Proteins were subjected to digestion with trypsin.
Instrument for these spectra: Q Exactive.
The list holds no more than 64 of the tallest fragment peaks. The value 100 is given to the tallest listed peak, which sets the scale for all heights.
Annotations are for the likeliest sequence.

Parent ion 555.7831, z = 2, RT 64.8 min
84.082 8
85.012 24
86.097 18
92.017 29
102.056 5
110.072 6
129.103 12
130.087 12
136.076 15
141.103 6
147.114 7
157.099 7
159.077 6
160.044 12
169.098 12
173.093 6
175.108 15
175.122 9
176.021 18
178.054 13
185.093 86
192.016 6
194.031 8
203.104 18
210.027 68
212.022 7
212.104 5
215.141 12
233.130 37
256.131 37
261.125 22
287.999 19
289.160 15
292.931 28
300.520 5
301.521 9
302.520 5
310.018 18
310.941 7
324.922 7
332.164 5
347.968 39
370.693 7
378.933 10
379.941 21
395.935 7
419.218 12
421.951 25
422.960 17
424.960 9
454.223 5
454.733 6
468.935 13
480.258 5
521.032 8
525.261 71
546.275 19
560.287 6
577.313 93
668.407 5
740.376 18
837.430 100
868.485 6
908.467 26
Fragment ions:
- 175.122: y1+ +R
- 480.258: y4+ +FSA
- 577.313: y5+ +P
- 289.160: y5++
- 740.376: y6+ +Y
- 370.693: y6++
- 837.430: y7+ +P
- 419.218: y7++
- 908.467: y8+ +A
- 454.733: y8++
- 203.104: b2+ +TT
- 560.287: y5-NH3+
- 185.093: b2-H2O+
- 256.131: b3-H2O+
- 175.108: a2+
- 332.164: int. APY
- 136.076: imm Y
Suggested sequence: TTAPYPFSAR
ID confidence: firm, 99%
Also possible: -
PTMs: none; Molecular formula: C51H75N13O15; Precursor error: +1.0 ppm; Bond coverage: 6 of 9; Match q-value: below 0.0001; Residues the ladder does not order: F7-A9